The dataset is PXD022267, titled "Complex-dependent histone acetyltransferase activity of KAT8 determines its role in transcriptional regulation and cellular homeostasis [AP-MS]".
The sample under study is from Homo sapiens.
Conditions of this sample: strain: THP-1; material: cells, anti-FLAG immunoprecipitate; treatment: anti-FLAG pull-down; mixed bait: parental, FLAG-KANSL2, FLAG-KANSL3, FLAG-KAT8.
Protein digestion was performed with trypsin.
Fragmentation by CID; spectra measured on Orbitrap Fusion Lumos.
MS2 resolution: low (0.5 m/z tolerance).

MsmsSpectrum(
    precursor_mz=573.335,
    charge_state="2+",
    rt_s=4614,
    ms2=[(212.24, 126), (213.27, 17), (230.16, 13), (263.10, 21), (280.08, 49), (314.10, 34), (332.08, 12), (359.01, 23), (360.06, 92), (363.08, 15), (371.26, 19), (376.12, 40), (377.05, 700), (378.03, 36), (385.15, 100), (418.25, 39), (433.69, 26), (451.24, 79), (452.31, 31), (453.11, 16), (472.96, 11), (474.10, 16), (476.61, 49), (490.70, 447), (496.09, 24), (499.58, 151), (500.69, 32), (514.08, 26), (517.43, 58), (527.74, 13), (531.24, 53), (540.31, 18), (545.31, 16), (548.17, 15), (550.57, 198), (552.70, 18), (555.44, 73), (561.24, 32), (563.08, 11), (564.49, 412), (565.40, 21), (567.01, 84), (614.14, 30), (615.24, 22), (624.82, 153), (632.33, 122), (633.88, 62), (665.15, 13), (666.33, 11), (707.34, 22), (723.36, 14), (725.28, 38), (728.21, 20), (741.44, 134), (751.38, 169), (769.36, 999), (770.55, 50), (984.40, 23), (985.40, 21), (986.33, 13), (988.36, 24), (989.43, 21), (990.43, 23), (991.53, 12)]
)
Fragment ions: 263.10 (y2-NH3+), 280.08 (y2+), 359.01 (y3-H2O+), 360.06 (y3-NH3+), 377.05 (y3+), 378.03 (y3+ 13C), 385.15 (b4++), 418.25 (b1+), 490.70 (b6++), 496.09 (y4-H2O+), 514.08 (y4+), 531.24 (b2+), 564.49 (parent-H2O++), 632.33 (b3+), 728.21 (y6+), 741.44 (a4+), 751.38 (b4-H2O+), 769.36 (b4+), 770.55 (b4+ 13C)
Peptide matches:
1) [TMTpro]-IITHPNF (0.99)
Calculated monoisotopic mass: 1144.6565 Da
Explained intensity: 67%
Bonds covered: 6 of 6
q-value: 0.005
Source protein: Trypsin (P00761)
Position in protein: 78-84
Organism: Sus scrofa
Cleavage: one end was not made by the enzyme
Order taken from the database: none